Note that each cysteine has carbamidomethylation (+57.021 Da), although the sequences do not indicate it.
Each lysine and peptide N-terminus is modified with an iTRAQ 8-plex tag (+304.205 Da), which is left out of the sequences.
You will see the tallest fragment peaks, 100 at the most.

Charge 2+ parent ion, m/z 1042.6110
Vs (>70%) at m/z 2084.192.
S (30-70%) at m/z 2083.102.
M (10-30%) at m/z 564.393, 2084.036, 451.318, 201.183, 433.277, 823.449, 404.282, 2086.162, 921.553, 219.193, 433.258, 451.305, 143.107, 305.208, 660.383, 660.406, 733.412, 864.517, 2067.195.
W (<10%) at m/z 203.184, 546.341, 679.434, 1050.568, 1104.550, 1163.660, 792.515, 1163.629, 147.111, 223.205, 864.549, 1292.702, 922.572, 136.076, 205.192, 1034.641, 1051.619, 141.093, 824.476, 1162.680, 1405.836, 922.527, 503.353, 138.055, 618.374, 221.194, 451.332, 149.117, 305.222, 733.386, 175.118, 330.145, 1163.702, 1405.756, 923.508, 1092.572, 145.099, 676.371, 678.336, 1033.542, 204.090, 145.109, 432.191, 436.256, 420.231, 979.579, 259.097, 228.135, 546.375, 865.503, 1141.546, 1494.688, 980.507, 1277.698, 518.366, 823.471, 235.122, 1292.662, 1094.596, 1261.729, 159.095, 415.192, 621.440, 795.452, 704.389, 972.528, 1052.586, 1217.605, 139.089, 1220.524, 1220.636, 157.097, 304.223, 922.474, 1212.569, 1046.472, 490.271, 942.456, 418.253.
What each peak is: 564.393 (y2), 451.318 (y1), 433.277 (b1), 921.553 (y5), 660.406 (b3), 679.434 (y3), 1050.568 (b6), 1163.660 (b7), 792.515 (y4), 1292.702 (b8), 136.076 (Y immonium), 1034.641 (y6), 1162.680 (y7), 922.527 (b5), 1033.542 (b6-NH3), 518.366 (a2), 823.471 (b4)
Candidate: QLNYVQLEIDIK (firm, 99%)
Modifications: only the fixed ones | Precursor mass error: -3.1 ppm | Explained intensity: 21% | Backbone bonds with an ion: 10 of 11 | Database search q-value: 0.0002 | Organism: Felis catus | Precursor neutral mass: 2083.207 Da

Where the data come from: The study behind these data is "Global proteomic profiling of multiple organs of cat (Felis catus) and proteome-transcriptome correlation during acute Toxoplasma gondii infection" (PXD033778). The sample comes from Felis catus. Experimental condition: time: 7 days post-infection. enzyme=trypsin. MS instrument: TripleTOF 5600.